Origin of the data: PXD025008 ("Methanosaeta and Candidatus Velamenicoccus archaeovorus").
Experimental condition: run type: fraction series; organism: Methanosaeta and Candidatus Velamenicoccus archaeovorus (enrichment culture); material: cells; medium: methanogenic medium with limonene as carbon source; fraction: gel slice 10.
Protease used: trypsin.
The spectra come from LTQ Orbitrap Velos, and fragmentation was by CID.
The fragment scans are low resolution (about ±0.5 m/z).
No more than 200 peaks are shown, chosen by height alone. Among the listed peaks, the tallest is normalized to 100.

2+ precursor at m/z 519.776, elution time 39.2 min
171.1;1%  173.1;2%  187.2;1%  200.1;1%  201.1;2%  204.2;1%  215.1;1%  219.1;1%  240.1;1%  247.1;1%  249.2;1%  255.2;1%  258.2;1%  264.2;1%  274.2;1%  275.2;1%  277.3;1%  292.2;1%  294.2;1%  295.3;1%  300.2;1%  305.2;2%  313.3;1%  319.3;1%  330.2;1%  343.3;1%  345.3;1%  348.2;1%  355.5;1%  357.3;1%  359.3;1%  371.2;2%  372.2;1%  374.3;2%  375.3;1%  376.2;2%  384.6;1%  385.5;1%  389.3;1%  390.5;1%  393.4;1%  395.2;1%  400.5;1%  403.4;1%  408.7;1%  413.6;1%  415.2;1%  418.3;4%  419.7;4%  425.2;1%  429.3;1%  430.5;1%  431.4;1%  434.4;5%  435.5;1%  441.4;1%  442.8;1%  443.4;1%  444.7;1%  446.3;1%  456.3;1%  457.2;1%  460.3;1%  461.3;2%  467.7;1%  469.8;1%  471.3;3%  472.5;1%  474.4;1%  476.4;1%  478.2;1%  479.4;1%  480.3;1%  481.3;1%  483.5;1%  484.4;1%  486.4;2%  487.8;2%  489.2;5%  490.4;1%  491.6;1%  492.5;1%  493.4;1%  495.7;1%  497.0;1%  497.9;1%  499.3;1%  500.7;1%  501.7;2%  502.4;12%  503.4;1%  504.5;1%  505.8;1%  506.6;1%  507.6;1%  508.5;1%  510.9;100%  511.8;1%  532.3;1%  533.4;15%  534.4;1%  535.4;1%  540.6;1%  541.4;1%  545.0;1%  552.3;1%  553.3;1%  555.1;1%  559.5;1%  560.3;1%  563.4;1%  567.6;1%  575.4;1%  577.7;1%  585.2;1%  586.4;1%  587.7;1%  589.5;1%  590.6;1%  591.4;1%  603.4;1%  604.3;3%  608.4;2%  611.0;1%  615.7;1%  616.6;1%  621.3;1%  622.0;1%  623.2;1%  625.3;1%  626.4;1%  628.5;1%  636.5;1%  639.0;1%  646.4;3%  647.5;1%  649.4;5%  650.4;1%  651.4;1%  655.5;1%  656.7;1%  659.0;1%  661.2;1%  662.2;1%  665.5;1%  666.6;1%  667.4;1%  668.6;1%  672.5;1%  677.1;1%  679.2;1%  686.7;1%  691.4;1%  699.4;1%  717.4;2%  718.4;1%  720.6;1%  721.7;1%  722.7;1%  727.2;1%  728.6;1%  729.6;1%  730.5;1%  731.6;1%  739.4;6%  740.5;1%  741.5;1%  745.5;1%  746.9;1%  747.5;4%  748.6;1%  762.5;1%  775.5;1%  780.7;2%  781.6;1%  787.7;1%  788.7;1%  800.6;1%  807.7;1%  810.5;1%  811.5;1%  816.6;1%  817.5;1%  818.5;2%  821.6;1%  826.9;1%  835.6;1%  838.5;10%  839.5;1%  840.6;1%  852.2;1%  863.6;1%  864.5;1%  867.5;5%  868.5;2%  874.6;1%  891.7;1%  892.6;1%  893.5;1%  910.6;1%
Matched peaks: 305.2 = y3, 418.3 = y4, 533.4 = y5, 646.4 = y6, 747.5 = y7, 374.3 = y7^2, 376.2 = b3-NH3, 489.2 = b4-NH3, 604.3 = b5-NH3, 510.9 = precursor-H2O^2, 490.4 = b4-NH3 M+1, 534.4 = y5 M+1, 647.5 = y6 M+1, 748.6 = y7 M+1
What it could be:
1. QYTIDLTGK	very high, 99%
PTMs: none
Elemental formula: C46H75N11O16
Explained intensity: 52%
Backbone bonds with an ion: 5 of 8
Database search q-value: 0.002
Order taken from the database: Q1-Y2, T7-K9